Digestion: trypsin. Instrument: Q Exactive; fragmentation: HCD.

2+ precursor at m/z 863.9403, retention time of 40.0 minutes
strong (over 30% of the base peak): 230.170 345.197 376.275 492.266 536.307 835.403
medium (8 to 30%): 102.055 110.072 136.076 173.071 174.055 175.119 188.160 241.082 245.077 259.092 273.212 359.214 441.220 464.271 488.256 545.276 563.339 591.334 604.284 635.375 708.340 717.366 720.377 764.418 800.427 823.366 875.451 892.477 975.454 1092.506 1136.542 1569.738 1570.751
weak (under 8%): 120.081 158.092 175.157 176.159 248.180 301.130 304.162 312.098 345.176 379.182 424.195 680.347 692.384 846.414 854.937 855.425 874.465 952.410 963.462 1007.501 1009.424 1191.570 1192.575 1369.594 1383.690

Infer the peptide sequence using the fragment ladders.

Precursor m/z 863.9403 at 2+ works out to 1725.866 Da neutral mass.

Starting from water plus a proton (19.018), the y series reads from the C-terminus:
y1 376.275: +357.257 = K(+229.16)
y2 536.307: +160.032 = C(+57.02)
y3 635.375: +99.068 = V
y4 764.418: +129.043 = E
y5 892.477: +128.059 = Q
y6 1007.501: +115.024 = D
y7 1136.542: +129.041 = E
Beyond the last y ion, up to the whole peptide (MH+): 590.33 = unidentified residues

Reading the b ions from the N-terminus, with a proton (1.007) as the start:
b1 345.197: +344.190 = D with the terminal +229.16
b2 492.266: +147.069 = F
b3 591.334: +99.068 = V
b4 720.377: +129.043 = E
b5 835.403: +115.026 = D
b6 963.462: +128.059 = Q
b7 1092.506: +129.044 = E
b8 1191.570: +99.064 = V
What remains between the final b ion and the whole peptide (MH+, less water)? 517.29 = a gap that may be C(+57.02) + K(+229.16) (this step gives no order)

Peptide match [+229.1629]-DFVEDQEVC[+57.0215]K[+229.1629]; calc. mass 1725.865 Da.

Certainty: 0.99
Fragment annotation: {"230.170": "intact tag", "345.197": "b1", "492.266": "b2", "536.307": "y2", "835.403": "b5", "376.275": "y1", "464.271": "a2", "591.334": "b3", "1092.506": "b7", "102.055": "Imm-E", "635.375": "y3", "892.477": "y5", "720.377": "b4", "563.339": "a3", "875.451": "y5-NH3", "764.418": "y4", "245.077": "int ED", "1136.542": "y7", "963.462": "b6", "855.425": "p-NH3^2+", "874.465": "y5-H2O", "1007.501": "y6", "854.937": "p-H2O^2+", "692.384": "a4", "120.081": "Imm-F", "1192.575": "b8 iso1", "1191.570": "b8"}